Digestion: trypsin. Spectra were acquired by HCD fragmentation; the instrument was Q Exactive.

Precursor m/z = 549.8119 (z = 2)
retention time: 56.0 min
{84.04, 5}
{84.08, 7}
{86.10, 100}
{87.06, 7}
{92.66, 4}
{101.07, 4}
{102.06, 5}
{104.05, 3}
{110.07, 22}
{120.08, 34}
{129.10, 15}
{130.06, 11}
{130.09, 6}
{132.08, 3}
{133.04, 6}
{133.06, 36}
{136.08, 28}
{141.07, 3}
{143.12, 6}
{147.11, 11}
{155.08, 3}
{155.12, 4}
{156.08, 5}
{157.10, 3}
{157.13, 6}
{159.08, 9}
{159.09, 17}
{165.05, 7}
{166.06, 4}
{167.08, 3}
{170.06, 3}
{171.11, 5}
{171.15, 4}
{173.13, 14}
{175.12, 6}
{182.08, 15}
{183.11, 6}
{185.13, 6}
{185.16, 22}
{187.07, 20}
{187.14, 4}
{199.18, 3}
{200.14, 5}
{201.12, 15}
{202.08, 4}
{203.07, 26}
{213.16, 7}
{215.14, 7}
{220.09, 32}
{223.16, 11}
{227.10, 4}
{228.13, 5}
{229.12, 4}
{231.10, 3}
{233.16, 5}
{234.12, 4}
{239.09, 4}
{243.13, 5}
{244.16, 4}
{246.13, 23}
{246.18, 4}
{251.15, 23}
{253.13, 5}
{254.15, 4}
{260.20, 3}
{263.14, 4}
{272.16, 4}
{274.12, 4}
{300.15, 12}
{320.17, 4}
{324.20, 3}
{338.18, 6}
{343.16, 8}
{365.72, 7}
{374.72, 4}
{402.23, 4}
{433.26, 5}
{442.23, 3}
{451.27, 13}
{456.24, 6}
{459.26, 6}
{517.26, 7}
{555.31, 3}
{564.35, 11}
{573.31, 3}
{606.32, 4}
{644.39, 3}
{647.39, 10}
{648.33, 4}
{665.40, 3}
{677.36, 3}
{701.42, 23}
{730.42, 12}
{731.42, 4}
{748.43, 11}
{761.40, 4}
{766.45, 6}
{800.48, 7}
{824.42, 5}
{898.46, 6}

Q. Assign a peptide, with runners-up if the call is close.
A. HLSLLTTLSN
Reliability: 0.99

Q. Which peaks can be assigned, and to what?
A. 133.06 -> y1, 220.09 -> y2, 251.15 -> b2, 338.18 -> b3, 451.27 -> b4, 564.35 -> b5, 665.40 -> b6, 766.45 -> b7, 202.08 -> y2-H2O, 203.07 -> y2-NH3, 517.26 -> y5-H2O, 320.17 -> b3-H2O, 433.26 -> b4-H2O, 647.39 -> b6-H2O, 324.20 -> b6-H2O^2, 748.43 -> b7-H2O, 374.72 -> b7-H2O^2, 223.16 -> a2, 86.10 -> imm(L/I), 87.06 -> imm(N), 110.07 -> imm(H)

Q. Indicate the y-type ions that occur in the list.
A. y1 and y2.

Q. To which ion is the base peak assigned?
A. For m/z 86.10, the assignment is imm(L/I): the immonium ion of leucine or isoleucine.